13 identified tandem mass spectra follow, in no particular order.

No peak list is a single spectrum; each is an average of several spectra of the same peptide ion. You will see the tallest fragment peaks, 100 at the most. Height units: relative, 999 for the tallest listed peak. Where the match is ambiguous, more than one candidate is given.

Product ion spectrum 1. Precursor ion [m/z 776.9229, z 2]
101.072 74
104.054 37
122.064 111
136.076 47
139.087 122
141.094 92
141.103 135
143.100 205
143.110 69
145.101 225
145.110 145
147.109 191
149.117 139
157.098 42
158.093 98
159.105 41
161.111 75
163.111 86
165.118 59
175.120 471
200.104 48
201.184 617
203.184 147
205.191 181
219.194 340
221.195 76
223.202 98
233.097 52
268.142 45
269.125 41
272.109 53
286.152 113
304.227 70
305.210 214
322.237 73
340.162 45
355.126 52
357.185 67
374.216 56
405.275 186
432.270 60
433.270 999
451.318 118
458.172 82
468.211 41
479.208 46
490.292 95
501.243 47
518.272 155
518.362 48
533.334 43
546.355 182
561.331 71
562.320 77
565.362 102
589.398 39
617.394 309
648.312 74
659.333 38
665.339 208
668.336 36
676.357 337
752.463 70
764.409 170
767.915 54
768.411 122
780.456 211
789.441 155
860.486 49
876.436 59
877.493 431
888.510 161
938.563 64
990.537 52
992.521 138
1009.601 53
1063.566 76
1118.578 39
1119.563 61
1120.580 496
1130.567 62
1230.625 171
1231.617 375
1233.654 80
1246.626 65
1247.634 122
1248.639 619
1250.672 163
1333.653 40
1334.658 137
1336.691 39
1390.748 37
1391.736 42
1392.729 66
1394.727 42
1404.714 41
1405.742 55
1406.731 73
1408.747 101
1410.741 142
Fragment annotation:
  175.120 y1
  374.216 y3
  518.272 y5
  665.339 y6
  764.409 y7
  877.493 y8
  992.521 y9
  1063.566 y10
  1120.580 y11
  433.270 b1
  490.292 b2
  561.331 b3
  676.357 b4
  789.441 b5
  888.510 b6
  1250.672 b10
  158.093 y1-NH3
  286.152 y2-NH3
  357.185 y3-NH3
  501.243 y5-NH3
  648.312 y6-NH3
  659.333 b4-NH3
  1233.654 b10-NH3
  405.275 a1
  533.334 a3
  767.915 p-H2O++
  768.411 p-NH3++
  101.072 imm(Q)
  305.210 cleaved tag
Matches:
1. (+304.21)-QGADIVFGSAQR (prob. 99%)

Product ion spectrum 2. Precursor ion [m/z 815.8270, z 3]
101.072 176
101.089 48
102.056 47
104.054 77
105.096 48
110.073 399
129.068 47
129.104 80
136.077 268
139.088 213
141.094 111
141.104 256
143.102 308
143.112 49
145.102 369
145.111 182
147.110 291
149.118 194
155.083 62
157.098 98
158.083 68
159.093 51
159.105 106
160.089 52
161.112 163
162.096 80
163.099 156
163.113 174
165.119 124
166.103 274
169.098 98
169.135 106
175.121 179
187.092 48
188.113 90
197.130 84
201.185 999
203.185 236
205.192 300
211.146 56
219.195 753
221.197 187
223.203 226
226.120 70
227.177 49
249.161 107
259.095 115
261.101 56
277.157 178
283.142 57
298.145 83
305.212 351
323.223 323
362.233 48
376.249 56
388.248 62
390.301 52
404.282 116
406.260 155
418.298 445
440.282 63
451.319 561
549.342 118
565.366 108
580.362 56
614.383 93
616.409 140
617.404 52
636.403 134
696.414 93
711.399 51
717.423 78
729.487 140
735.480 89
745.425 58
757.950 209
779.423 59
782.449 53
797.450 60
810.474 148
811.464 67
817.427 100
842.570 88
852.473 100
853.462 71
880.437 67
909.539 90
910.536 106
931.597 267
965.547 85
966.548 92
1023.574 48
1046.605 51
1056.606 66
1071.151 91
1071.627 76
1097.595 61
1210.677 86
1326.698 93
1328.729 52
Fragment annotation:
  451.319 y1
  565.366 y2
  636.403 y3
  735.480 y4
  931.597 y6
  1046.605 y7
  418.298 b1
  549.342 b2
  696.414 b3
  797.450 b4
  910.536 b5
  757.950 b8++
  390.301 a1
  104.054 imm(M)
  305.212 cleaved tag
Matches:
1. (+304.21)-LMFTIGK(+304.21)DPVVANK(+304.21) (prob. 99%)

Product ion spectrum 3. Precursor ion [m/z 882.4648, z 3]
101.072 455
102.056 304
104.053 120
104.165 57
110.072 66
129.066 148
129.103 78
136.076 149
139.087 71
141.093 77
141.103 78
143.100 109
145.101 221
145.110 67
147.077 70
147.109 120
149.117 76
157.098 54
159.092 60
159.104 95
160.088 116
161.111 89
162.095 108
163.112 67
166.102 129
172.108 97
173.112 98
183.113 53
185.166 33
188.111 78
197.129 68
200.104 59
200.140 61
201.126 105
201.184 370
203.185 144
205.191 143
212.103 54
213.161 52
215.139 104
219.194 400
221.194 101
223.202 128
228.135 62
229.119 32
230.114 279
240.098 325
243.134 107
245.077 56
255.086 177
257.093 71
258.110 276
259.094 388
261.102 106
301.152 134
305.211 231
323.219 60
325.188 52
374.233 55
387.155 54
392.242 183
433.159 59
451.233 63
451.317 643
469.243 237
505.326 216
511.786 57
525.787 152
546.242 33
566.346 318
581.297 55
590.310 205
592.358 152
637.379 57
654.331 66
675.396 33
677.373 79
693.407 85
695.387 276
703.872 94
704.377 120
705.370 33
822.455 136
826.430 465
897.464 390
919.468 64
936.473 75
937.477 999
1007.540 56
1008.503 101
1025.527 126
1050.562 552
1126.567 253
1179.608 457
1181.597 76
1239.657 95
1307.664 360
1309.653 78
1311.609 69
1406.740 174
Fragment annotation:
  451.317 y1
  566.346 y2
  695.387 y3
  826.430 y4
  897.464 y5
  1025.527 y6
  1126.567 y7
  1239.657 y8
  392.242 b1
  505.326 b2
  592.358 b3
  693.407 b4
  822.455 b5
  937.477 b6
  1050.562 b7
  1179.608 b8
  1307.664 b9
  1406.740 b10
  677.373 y3-H2O
  1008.503 y6-NH3
  675.396 b4-H2O
  919.468 b6-H2O
  172.108 internal-QA-CO
  183.113 internal-LS-H2O
  185.166 internal-VL-CO
  197.129 internal-LT-H2O
  200.104 internal-QA
  200.140 internal-QV-CO
  201.126 internal-LS
  212.103 internal-TQ-H2O
  213.161 internal-VL
  215.139 internal-LT
  228.135 internal-QV
  229.119 internal-DI
  230.114 internal-TQ
  240.098 internal-EQ-H2O
  243.134 internal-IE
  245.077 internal-ED
  258.110 internal-EQ
  301.152 internal-TQA
  433.159 internal-STED
  101.072 imm(Q)
  102.056 imm(E)
  104.053 imm(M)
  305.211 cleaved tag
Matches:
1. (+304.21)-SLSTEDIEQVLTQAMEDK(+304.21) (prob. 99%)

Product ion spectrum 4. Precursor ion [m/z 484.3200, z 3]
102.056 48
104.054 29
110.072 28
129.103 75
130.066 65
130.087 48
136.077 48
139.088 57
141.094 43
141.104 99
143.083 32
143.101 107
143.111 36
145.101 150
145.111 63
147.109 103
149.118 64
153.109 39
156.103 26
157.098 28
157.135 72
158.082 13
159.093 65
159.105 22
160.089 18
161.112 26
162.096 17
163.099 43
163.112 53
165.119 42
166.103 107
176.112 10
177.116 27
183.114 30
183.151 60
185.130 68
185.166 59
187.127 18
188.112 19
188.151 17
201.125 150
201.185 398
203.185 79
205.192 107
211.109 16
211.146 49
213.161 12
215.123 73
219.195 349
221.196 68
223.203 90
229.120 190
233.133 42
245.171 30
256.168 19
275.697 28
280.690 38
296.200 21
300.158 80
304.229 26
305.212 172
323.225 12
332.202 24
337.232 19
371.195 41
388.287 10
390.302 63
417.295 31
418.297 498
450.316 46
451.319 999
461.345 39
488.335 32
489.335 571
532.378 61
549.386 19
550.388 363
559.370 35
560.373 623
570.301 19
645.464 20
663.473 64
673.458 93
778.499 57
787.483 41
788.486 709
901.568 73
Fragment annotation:
  451.319 y1
  550.388 y2
  275.697 y2++
  663.473 y3
  778.499 y4
  418.297 b1
  489.335 b2
  560.373 b3
  673.458 b4
  788.486 b5
  901.568 b6
  645.464 y3-H2O
  390.302 a1
  461.345 a2
  532.378 a3
  143.083 internal-AA
  157.135 internal-AL-CO
  185.130 internal-AL
  185.166 internal-LV-CO
  201.125 internal-LD-CO
  213.161 internal-LV
  229.120 internal-LD
  256.168 internal-AAL
  300.158 internal-ALD
  371.195 internal-AALD
  305.212 cleaved tag
Matches:
1. (+304.21)-LAALDLVK(+304.21) (prob. 99%)

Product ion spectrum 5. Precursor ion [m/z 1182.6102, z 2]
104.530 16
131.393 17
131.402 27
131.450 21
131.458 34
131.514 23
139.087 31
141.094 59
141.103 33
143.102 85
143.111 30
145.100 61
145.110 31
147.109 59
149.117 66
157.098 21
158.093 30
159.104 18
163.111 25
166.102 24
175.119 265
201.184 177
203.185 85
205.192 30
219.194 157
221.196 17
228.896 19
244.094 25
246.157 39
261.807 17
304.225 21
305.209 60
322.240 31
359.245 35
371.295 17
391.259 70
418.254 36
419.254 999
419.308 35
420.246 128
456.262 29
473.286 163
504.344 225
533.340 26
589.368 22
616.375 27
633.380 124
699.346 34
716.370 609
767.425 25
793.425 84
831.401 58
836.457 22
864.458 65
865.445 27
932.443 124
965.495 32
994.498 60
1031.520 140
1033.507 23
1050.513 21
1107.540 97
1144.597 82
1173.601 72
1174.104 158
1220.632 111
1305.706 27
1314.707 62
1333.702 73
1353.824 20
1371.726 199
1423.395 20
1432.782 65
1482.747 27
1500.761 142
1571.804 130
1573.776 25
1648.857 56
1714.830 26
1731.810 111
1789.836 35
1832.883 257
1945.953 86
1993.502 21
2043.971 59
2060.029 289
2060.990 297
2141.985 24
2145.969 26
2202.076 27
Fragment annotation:
  175.119 y1
  246.157 y2
  359.245 y3
  473.286 y4
  716.370 y6
  831.401 y7
  932.443 y8
  1031.520 y9
  1144.597 y10
  1314.707 y12
  1371.726 y13
  1500.761 y14
  1571.804 y15
  1731.810 y16
  1832.883 y17
  1945.953 y18
  419.254 b1
  633.380 b3
  793.425 b4
  864.458 b5
  1050.513 b7
  1107.540 b8
  1220.632 b9
  1333.702 b10
  1432.782 b11
  1648.857 b13
  158.093 y1-NH3
  456.262 y4-NH3
  699.346 y6-NH3
  1482.747 y14-H2O
  1714.830 y16-NH3
  616.375 b3-NH3
  1033.507 b7-NH3
  391.259 a1
  504.344 a2
  836.457 a5
  1305.706 a10
  1173.601 p-H2O++
  1174.104 p-NH3++
  244.094 internal-NE
  305.209 cleaved tag
Matches:
1. (+304.21)-NITC(+57.02)AEGGLIVTDNENLAR (prob. 99%)

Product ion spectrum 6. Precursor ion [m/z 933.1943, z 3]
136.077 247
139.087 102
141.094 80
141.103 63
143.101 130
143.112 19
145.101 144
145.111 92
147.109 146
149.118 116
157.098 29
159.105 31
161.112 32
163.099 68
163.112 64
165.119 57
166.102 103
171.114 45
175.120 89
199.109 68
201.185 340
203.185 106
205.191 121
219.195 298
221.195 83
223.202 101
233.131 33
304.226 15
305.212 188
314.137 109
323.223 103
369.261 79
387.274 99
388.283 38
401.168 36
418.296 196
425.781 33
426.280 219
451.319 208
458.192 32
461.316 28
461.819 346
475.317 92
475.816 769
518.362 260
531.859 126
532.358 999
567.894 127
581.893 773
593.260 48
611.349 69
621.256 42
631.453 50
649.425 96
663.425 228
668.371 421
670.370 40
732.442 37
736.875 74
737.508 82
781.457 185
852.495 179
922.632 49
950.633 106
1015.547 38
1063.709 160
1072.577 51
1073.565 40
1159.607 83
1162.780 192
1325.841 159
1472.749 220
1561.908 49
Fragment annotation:
  451.319 y1
  611.349 y2
  668.371 y3
  781.457 y4
  852.495 y5
  1015.547 y6
  1072.577 y7
  1159.607 y8
  1472.749 y11
  736.875 y11++
  737.508 b1
  369.261 b1++
  426.280 b3++
  950.633 b4
  475.816 b4++
  1063.709 b5
  532.358 b5++
  1162.780 b6
  581.893 b6++
  1325.841 b7
  663.425 b7++
  922.632 a4
  157.098 internal-GV
  171.114 internal-LG
  199.109 internal-PT
  314.137 internal-PTD
  401.168 internal-PTDS
  458.192 internal-PTDSG
  621.256 internal-PTDSGY
  136.077 imm(Y)
  305.212 cleaved tag
  1073.565 y7 iso1
Matches:
1. (+304.21)-K(+304.21)GGVIVYPTDSGYALGC(+57.02)K(+304.21) (prob. 99%)

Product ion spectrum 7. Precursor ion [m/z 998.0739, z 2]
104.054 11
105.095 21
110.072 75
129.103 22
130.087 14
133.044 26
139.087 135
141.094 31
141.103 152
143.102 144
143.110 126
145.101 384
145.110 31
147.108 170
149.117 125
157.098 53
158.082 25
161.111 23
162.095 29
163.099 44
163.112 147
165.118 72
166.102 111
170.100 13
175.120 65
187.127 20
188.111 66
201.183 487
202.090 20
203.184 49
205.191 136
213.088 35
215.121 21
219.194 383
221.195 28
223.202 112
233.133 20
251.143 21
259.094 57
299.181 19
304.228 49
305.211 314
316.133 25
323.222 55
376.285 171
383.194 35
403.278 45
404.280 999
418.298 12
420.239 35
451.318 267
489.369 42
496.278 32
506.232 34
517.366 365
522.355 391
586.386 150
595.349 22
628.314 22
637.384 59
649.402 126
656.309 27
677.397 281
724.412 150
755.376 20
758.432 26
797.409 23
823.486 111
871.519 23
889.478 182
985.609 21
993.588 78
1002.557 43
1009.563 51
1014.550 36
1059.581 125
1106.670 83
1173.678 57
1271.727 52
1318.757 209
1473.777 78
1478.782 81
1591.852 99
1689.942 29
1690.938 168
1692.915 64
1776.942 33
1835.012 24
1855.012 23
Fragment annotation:
  451.318 y1
  522.355 y2
  637.384 y3
  724.412 y4
  823.486 y5
  993.588 y7
  1106.670 y8
  1318.757 y10
  1478.782 y11
  1591.852 y12
  404.280 b1
  517.366 b2
  677.397 b3
  889.478 b5
  1002.557 b6
  1059.581 b7
  1271.727 b9
  1473.777 b11
  376.285 a1
  489.369 a2
  649.402 a3
  213.088 internal-PD
  383.194 internal-PDLG
  496.278 internal-PDLGI
  595.349 internal-PDLGIV
  133.044 imm(C(cam))
  305.211 cleaved tag
Matches:
1. (+304.21)-VLC(+57.02)PDLGIVSDAK(+304.21) (prob. 99%)

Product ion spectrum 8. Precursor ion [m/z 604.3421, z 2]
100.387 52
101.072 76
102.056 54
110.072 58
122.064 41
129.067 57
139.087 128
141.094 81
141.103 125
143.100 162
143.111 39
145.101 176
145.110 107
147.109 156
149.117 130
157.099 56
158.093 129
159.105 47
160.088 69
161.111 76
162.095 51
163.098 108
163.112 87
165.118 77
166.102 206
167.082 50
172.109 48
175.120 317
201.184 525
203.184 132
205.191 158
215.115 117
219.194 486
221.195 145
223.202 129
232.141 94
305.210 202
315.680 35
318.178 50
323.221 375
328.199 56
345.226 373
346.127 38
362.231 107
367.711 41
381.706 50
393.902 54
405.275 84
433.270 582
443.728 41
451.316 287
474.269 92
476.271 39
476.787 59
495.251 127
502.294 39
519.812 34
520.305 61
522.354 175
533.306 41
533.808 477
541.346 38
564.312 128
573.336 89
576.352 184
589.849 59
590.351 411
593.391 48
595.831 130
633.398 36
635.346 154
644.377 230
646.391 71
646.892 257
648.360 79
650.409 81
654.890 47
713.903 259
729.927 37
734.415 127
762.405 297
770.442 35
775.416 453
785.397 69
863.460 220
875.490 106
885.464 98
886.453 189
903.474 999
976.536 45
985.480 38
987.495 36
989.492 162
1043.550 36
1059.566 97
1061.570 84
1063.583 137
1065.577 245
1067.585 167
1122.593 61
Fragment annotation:
  175.120 y1
  232.141 y2
  345.226 y3
  474.269 y4
  573.336 y5
  644.377 y6
  775.416 y7
  433.270 b1
  564.312 b2
  635.346 b3
  734.415 b4
  863.460 b5
  976.536 b6
  158.093 y1-NH3
  215.115 y2-NH3
  328.199 y3-NH3
  405.275 a1
  595.831 p-NH3++
  101.072 imm(Q)
  102.056 imm(E)
  305.210 cleaved tag
Matches:
1. (+304.21)-QMAVEIGR (prob. 99%)

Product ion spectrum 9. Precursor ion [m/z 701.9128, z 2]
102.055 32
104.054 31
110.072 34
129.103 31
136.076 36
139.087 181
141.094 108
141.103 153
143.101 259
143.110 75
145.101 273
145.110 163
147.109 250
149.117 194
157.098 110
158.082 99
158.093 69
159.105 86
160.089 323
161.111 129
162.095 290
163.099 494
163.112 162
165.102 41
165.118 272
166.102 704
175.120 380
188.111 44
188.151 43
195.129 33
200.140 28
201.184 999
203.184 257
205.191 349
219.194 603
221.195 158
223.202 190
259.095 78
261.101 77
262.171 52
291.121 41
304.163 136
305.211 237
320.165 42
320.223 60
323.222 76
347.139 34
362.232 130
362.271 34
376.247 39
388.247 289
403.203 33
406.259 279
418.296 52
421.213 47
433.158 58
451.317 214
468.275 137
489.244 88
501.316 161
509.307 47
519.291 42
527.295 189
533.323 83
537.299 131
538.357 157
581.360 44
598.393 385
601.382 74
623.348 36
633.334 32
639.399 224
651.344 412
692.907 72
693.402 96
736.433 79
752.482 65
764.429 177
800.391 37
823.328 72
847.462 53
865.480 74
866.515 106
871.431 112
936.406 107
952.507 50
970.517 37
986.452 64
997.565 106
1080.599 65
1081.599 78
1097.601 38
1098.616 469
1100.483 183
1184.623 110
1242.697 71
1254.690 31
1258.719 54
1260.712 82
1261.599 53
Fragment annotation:
  451.317 y1
  538.357 y2
  639.399 y3
  752.482 y4
  866.515 y5
  997.565 y6
  406.259 b1
  537.299 b2
  651.344 b3
  764.429 b4
  865.480 b5
  952.507 b6
  519.291 b2-H2O
  633.334 b3-H2O
  847.462 b5-H2O
  509.307 a2
  623.348 a3
  736.433 a4
  692.907 p-H2O++
  693.402 p-NH3++
  104.054 imm(M)
  305.211 cleaved tag
Matches:
1. (+304.21)-TMNITSK(+304.21) (prob. 99%)

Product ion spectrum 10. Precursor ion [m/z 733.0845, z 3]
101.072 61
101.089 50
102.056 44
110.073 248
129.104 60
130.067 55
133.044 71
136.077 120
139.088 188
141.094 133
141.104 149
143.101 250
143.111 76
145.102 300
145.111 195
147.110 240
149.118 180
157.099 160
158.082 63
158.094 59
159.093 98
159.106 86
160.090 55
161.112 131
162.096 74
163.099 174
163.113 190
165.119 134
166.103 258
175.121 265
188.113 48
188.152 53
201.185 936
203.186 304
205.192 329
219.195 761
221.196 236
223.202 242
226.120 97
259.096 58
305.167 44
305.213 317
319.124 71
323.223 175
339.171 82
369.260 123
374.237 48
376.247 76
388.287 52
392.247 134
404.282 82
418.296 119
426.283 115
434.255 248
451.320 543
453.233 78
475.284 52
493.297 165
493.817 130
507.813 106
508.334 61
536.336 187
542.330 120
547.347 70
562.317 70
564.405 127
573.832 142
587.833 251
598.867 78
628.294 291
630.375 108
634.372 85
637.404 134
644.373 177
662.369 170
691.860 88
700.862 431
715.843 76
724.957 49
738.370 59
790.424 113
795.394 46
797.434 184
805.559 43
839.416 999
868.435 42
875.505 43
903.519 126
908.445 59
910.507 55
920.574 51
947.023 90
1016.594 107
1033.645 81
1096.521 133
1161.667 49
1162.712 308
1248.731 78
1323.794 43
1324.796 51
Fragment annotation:
  451.320 y1
  637.404 y2
  797.434 y3
  910.507 y4
  369.260 b1++
  426.283 b2++
  507.813 b3++
  587.833 b4++
  644.373 b5++
  133.044 imm(C(cam))
  136.077 imm(Y)
  159.093 imm(W)
  305.213 cleaved tag
Matches:
1. (+304.21)-K(+304.21)NYC(+57.02)LIC(+57.02)WK(+304.21) (prob. 90%)

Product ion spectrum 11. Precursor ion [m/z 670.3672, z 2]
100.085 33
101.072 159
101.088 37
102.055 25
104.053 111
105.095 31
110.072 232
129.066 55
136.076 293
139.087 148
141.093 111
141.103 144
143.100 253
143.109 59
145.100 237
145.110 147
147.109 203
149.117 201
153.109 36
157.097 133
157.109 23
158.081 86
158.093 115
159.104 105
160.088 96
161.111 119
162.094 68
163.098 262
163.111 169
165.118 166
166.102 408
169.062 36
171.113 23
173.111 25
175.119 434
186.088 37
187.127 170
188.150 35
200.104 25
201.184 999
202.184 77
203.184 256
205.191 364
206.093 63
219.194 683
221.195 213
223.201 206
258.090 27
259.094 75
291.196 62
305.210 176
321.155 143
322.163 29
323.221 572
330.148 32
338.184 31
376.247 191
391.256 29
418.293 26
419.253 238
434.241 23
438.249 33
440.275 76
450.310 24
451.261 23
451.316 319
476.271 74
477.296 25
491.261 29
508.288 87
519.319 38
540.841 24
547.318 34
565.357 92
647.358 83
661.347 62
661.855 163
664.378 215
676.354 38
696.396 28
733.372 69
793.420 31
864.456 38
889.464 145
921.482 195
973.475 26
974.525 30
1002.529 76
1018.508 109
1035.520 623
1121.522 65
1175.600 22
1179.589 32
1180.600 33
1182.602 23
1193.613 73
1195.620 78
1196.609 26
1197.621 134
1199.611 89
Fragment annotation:
  175.119 y1
  338.184 y2
  451.261 y3
  508.288 y4
  664.378 y6
  793.420 y7
  864.456 y8
  921.482 y9
  419.253 b1
  476.271 b2
  547.318 b3
  676.354 b4
  733.372 b5
  889.464 b7
  1002.529 b8
  157.109 y1-H2O
  158.093 y1-NH3
  321.155 y2-NH3
  434.241 y3-NH3
  491.261 y4-NH3
  647.358 y6-NH3
  391.256 a1
  519.319 a3
  661.347 p-H2O++
  661.855 p-NH3++
  102.055 imm(E)
  136.076 imm(Y)
  305.210 cleaved tag
  322.163 y2-NH3 iso1
Matches:
1. (+304.21)-NGAEGVGLYR (prob. 99%)

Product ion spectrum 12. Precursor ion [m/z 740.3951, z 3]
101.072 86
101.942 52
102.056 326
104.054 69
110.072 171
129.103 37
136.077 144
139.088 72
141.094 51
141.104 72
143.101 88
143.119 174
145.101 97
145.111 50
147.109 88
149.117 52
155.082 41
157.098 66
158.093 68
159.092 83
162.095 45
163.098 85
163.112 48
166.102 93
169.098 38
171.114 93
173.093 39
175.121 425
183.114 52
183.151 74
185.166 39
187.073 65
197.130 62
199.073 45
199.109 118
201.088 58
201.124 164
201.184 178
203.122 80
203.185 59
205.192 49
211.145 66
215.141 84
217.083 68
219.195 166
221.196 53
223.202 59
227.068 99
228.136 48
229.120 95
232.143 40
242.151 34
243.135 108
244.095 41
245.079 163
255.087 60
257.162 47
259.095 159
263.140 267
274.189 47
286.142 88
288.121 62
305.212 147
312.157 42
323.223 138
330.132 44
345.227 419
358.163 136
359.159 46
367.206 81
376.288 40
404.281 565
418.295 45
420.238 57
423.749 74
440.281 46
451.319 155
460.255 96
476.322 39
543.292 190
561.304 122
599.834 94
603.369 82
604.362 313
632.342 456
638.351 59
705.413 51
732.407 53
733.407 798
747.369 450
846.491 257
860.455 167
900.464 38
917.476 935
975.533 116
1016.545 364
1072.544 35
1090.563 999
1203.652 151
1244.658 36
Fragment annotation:
  175.121 y1
  274.189 y2
  345.227 y3
  460.255 y4
  561.304 y5
  632.342 y6
  747.369 y7
  860.455 y8
  917.476 y9
  1016.545 y10
  1244.658 y12
  404.281 b1
  604.362 b3
  733.407 b4
  846.491 b5
  975.533 b6
  1090.563 b7
  1203.652 b8
  158.093 y1-NH3
  257.162 y2-NH3
  543.292 y5-H2O
  376.288 a1
  705.413 a4
  129.103 internal-VG-CO
  143.119 internal-GI-CO
  145.101 internal-AT-CO
  155.082 internal-AT-H2O
  157.098 internal-VG
  171.114 internal-GI
  173.093 internal-AT
  187.073 internal-DA
  199.073 internal-TD-H2O
  201.088 internal-AE
  201.124 internal-DI-CO
  215.141 internal-EI-CO
  217.083 internal-TD
  227.068 internal-ED-H2O
  229.120 internal-DI
  243.135 internal-EI
  245.079 internal-ED
  259.095 internal-EE
  286.142 internal-GID
  288.121 internal-DAT
  330.132 internal-AEE
  358.163 internal-IED
  359.159 internal-ATDA
  102.056 imm(E)
  305.212 cleaved tag
Matches:
1. (+304.21)-VAEEIEDIVGIDATDAVR (prob. 99%)

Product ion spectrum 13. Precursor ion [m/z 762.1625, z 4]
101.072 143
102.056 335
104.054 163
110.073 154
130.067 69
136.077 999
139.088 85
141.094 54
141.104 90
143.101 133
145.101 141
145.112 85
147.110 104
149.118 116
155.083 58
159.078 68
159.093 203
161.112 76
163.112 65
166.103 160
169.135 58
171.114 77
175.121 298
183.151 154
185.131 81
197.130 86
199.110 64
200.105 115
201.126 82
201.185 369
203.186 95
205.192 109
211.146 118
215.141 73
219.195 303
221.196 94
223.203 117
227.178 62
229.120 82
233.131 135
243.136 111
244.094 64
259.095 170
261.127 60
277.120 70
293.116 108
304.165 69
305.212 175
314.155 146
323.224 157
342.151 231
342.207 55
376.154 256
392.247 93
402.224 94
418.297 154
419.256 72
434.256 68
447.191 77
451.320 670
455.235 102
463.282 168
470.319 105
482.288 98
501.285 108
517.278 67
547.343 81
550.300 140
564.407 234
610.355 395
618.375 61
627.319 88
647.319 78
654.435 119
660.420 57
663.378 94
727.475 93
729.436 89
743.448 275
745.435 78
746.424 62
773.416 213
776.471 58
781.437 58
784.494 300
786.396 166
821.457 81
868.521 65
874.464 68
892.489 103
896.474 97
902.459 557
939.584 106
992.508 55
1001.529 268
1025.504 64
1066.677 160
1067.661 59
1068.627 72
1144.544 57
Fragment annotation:
  451.320 y1
  564.407 y2
  727.475 y3
  784.494 y4
  392.247 b1
  463.282 b2
  610.355 b3
  773.416 b4
  902.459 b5
  1001.529 b6
  874.464 a5
  342.207 internal-LLD
  376.154 internal-PYD
  447.191 internal-PYDA
  102.056 imm(E)
  136.077 imm(Y)
  305.212 cleaved tag
Matches:
1. (+304.21)-SAFYEVPYDATTSLLDALGYIK(+304.21) (prob. 90%)

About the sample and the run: Sample: Escherichia coli. The experiment used HCD for fragmentation.